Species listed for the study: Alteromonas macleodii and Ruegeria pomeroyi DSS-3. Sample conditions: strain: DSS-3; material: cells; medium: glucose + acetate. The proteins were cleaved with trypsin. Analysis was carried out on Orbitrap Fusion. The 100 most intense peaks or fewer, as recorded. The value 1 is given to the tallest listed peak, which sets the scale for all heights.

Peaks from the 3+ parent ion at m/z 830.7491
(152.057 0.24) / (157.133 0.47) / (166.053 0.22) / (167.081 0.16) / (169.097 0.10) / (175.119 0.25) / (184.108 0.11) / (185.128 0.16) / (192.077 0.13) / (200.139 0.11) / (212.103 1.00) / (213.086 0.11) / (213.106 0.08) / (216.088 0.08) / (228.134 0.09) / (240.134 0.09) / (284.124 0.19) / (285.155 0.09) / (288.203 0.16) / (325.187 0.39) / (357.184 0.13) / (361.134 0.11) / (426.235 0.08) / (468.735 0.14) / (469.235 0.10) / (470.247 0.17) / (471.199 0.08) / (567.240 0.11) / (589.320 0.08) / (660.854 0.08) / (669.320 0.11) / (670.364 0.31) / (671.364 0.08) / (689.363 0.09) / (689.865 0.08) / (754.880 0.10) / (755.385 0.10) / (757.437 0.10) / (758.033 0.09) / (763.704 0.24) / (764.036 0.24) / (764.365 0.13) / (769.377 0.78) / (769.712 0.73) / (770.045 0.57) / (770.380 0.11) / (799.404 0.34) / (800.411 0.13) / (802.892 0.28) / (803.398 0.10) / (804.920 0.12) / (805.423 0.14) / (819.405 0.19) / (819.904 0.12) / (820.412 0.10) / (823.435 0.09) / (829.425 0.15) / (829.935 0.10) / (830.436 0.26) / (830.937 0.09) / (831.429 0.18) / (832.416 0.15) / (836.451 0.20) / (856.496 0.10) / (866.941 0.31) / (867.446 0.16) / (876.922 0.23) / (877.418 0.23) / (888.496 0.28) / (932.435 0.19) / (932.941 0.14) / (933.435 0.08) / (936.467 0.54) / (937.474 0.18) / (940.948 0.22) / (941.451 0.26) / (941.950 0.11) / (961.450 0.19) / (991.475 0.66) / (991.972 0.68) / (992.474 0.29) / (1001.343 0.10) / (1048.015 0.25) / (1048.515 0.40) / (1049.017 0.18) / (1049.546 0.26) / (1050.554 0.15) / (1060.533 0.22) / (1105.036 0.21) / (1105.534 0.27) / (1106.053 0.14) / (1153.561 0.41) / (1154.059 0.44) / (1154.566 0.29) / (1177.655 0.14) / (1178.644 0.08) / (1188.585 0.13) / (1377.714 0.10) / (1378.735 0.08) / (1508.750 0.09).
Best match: AIPNLTQDEMAEKIHETVSHAR
Confidence: near certain, 99%
Modified residues: none; Precursor mass error: -3.1 ppm; Matched intensity: 62%; Cleavages seen: 17 of 21; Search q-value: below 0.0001; Protein match: 2-isopropylmalate synthase (leuA, Q5LWC0); Taxon: Ruegeria pomeroyi; Observed mass: 2489.225 Da; Residues whose order the peaks leave open: A1-I2, A11-E12, S19-A21
Identified fragments: 175.119: y1, 470.247: y4, 285.155: y5(2+), 670.364: y6, 799.404: y7, 936.467: y8, 468.735: y8(2+), 1049.546: y9, 1177.655: y10, 589.320: y10(2+), 1377.714: y12, 689.363: y12(2+), 1508.750: y13, 754.880: y13(2+), 819.405: y14(2+), 876.922: y15(2+), 940.948: y16(2+), 991.475: y17(2+), 1048.015: y18(2+), 1105.036: y19(2+), 1153.561: y20(2+), 185.128: b2, 932.435: y16-NH3(2+), 769.377: b14-NH3(2+), 157.133: a2, 184.108: internal-PN-CO, 200.139: internal-NL-CO, 212.103: internal-PN, 228.134: internal-NL, 325.187: internal-IPN, 426.235: internal-PNLT, 669.320: internal-PNLTQD, 213.106: internal-PN+i, 469.235: y8(2+)+i, 671.364: y6+i, 689.865: y12(2+)+i, 755.385: y13(2+)+i, 800.411: y7+i, 819.904: y14(2+)+i, 820.412: y14(2+)+2i, 877.418: y15(2+)+i, 932.941: y16-NH3(2+)+i, 933.435: y16-NH3(2+)+2i, 937.474: y8+i, 941.451: y16(2+)+i, 941.950: y16(2+)+2i, 991.972: y17(2+)+i, 992.474: y17(2+)+2i, 1048.515: y18(2+)+i, 1049.017: y18(2+)+2i, 1050.554: y9+i, 1105.534: y19(2+)+i, 1154.059: y20(2+)+i, 1154.566: y20(2+)+2i